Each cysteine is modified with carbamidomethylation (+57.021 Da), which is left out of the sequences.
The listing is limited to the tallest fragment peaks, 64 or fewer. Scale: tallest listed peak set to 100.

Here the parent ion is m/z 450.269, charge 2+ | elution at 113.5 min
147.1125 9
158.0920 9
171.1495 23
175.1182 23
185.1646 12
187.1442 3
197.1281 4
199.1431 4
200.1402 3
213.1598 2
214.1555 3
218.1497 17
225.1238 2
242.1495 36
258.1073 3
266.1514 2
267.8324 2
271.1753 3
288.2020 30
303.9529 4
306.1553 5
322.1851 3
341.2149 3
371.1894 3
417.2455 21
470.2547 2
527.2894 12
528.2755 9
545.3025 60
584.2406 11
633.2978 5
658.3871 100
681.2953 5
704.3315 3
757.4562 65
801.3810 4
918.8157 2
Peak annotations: y1 +R at 175.1182, y2 +L at 288.2020, y3 +E at 417.2455, y4 +Q at 545.3025, y5 +I at 658.3871, b2 +QL at 242.1495, y1-NH3 at 158.0920, y2-NH3 at 271.1753, y4-H2O at 527.2894, y4-NH3 at 528.2755, b2-NH3 at 225.1238, a2 at 214.1555, int(QE) at 258.1073, int(IQE) at 371.1894
Shortlist: {"QLIQELR": "low, 50%", "QLLQELR": "low, 50%"}

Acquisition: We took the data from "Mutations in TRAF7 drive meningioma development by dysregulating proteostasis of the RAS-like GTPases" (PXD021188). This one is from Homo sapiens. Tryptic digests of meningeal cells; about 3 µg peptides on an Ultimate 3000 RSLCnano with in-house C18 column and 140 min gradient, coupled to a Q Exactive HF; data-dependent top-16 acquisition, positive mode, HCD. Proteins were subjected to digestion with trypsin. The instrument was Q Exactive HF.